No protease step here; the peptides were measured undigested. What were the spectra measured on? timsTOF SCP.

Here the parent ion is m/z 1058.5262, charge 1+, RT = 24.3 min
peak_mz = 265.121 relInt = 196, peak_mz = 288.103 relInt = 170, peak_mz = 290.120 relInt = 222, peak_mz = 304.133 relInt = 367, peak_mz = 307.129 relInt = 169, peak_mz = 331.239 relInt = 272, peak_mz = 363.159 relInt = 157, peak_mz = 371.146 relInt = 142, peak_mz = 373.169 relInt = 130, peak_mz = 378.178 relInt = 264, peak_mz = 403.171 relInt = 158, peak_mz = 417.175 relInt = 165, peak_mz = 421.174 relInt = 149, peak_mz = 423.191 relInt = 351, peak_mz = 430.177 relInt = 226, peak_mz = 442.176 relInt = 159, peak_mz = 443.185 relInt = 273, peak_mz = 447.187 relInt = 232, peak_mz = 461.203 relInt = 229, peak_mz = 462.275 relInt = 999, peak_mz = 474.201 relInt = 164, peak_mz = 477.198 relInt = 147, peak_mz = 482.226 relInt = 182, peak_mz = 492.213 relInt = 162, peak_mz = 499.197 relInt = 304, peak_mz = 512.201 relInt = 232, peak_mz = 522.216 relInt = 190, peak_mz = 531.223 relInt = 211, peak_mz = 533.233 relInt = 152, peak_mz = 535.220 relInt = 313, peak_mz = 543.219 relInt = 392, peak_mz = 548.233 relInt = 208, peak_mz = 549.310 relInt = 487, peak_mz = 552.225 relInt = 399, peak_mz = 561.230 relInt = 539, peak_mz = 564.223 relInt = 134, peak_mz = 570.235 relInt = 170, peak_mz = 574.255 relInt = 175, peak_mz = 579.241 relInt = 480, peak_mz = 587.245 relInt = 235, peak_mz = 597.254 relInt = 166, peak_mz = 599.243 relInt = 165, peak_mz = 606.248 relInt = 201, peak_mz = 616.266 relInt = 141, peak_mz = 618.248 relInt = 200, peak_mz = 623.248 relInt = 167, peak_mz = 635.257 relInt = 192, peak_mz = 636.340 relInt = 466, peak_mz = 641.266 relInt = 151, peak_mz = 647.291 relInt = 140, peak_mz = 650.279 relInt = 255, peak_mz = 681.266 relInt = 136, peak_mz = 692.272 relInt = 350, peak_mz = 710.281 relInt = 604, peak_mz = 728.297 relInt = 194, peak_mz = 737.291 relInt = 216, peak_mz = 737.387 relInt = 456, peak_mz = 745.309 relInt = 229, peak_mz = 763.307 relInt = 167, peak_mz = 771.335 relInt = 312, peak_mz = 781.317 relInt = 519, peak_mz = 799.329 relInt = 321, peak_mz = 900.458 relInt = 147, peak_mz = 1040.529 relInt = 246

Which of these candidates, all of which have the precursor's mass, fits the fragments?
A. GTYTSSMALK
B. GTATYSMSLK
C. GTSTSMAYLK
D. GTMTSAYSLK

A - GTYTSSMALK. Matching b and y ions: 10 for A, 2 for B, 2 for C and 3 for D.

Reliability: confident
What each peak is: y3 at 331.239, y4 at 462.275, y5 at 549.310, y6 at 636.340, y7 at 737.387, y8 at 900.458, b4 at 423.191, b6 at 597.254, b7 at 728.297, b8 at 799.329, b5-H2O at 492.213, b6-H2O at 579.241, b7-H2O at 710.281, b8-H2O at 781.317, a8 at 771.335, parent-H2O at 1040.529, int(SMA) at 290.120